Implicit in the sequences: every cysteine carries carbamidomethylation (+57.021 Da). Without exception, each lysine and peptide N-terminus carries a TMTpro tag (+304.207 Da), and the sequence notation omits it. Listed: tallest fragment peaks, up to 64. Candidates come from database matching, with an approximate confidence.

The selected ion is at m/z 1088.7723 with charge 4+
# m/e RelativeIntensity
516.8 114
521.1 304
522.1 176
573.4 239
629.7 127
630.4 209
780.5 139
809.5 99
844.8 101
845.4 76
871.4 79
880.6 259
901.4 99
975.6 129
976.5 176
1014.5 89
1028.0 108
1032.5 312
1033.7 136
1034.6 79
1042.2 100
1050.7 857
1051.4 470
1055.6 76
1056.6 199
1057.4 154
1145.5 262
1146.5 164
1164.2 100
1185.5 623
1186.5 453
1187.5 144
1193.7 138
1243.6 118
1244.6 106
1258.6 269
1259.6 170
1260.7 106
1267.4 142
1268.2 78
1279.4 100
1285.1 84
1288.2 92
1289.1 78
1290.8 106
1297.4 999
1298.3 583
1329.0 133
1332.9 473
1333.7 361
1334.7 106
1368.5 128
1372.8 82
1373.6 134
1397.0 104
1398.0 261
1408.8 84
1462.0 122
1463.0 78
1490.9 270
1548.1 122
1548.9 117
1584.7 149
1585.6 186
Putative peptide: DYCGTMIIDGEEAPVAYTLDDTKPEGNYAAIM(+15.99)GF
Confidence: 65%
Could also be: DYCGTMIIDGEEAPVAYTLDDTKP(+15.99)EGNYAAIMGF - 25%
Same sequence; the site is what is uncertain.
Protein: Amine oxidase [flavin-containing] B (MAOB, P27338)
Measured neutral mass: 4351.060 Da
Assigned peaks (top candidate): {"y11": 1185.5, "y12++ +K": 809.5, "y21++": 1297.4, "y22++ +A": 1332.9, "y23++ +E": 1397.0, "y24++ +E": 1462.0, "y26++ +DG": 1548.1, "b5": 901.4, "b6 +M": 1032.5, "b7 +I": 1145.5, "b8 +I": 1258.6, "b9 +D": 1373.6, "b22++": 1368.5, "b23++ +K": 1584.7, "y21-H2O++": 1288.2, "b19-H2O++": 1193.7, "b7 isotope": 1146.5, "y11 isotope": 1186.5, "b8 isotope": 1259.6}

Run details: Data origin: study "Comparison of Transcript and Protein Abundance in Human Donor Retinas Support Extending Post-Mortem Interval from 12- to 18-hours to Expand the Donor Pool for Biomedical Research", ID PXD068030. Source organism: Homo sapiens. The sample: material: retina (macular punch inferior to fovea); mixed in multiplex: post-mortem interval 12 h and 18 h, 7 donors; fraction: high pH fraction 22% acetonitrile. Digestion of the proteins employed trypsin. The instrument in this experiment was Orbitrap Eclipse; ions were fragmented by CID. Fragment masses are of low resolution, good to about 0.5 m/z.